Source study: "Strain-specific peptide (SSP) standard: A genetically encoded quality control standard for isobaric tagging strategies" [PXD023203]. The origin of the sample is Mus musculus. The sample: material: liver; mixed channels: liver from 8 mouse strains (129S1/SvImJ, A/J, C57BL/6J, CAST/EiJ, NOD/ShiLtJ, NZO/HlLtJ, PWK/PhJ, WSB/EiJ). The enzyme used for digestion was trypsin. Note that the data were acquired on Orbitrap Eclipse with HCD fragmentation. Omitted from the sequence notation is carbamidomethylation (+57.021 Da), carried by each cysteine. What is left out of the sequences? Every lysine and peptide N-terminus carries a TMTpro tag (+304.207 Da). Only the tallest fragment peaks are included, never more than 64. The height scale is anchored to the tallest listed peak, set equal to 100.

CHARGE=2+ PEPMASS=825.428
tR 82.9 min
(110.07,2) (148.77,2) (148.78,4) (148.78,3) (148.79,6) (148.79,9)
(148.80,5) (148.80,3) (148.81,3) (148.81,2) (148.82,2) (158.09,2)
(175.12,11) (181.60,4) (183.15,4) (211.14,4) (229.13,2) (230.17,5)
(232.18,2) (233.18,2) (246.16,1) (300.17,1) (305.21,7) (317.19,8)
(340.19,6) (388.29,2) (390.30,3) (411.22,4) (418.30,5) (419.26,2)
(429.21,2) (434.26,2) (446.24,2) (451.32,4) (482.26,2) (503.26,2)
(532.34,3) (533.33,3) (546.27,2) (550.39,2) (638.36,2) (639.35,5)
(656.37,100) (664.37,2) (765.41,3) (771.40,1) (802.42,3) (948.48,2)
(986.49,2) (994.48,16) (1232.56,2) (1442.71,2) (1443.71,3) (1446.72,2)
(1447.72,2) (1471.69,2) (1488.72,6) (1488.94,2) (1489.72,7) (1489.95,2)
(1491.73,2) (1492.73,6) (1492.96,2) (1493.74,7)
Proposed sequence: LS[+27.9949]MTNDPLEAAR (high)
Modified residues: formylation on S2
Chemical formula: C63[13C]7H117N17[15N]2O24S
Intensity explained: 62%
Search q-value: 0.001
Source protein: Ornithine transcarbamylase, mitochondrial (Otc, P11725)
Residues: 244-255
Organism: Mus musculus
Ions assigned:
(110.07,2)(unassigned) (148.77,2)(unassigned) (148.78,4)(unassigned) (148.78,3)(unassigned) (148.79,6)(unassigned) (148.79,9)(unassigned)
(148.80,5)(unassigned) (148.80,3)(unassigned) (148.81,3)(unassigned) (148.81,2)(unassigned) (148.82,2)(unassigned) (158.09,2)(y1-NH3)
(175.12,11)(y1) (181.60,4)(unassigned) (183.15,4)(int. PL-CO) (211.14,4)(int. PL) (229.13,2)(y2-NH3) (230.17,5)(unassigned)
(232.18,2)(unassigned) (233.18,2)(unassigned) (246.16,1)(y2) (300.17,1)(y3-NH3) (305.21,7)(whole tag) (317.19,8)(y3)
(340.19,6)(int. PLE) (388.29,2)(unassigned) (390.30,3)(a1) (411.22,4)(int. PLEA) (418.30,5)(b1) (419.26,2)(unassigned)
(429.21,2)(y4-NH3) (434.26,2)(unassigned) (446.24,2)(y4) (451.32,4)(unassigned) (482.26,2)(int. PLEAA) (503.26,2)(unassigned)
(532.34,3)(unassigned) (533.33,3)(b2) (546.27,2)(unassigned) (550.39,2)(unassigned) (638.36,2)(y6-H2O) (639.35,5)(y6-NH3)
(656.37,100)(y6) (664.37,2)(b3) (765.41,3)(b4) (771.40,1)(y7) (802.42,3)(unassigned) (948.48,2)(unassigned)
(986.49,2)(y9) (994.48,16)(b6) (1232.56,2)(y11) (1442.71,2)(unassigned) (1443.71,3)(unassigned) (1446.72,2)(unassigned)
(1447.72,2)(unassigned) (1471.69,2)(unassigned) (1488.72,6)(unassigned) (1488.94,2)(unassigned) (1489.72,7)(unassigned) (1489.95,2)(unassigned)
(1491.73,2)(unassigned) (1492.73,6)(unassigned) (1492.96,2)(unassigned) (1493.74,7)(unassigned)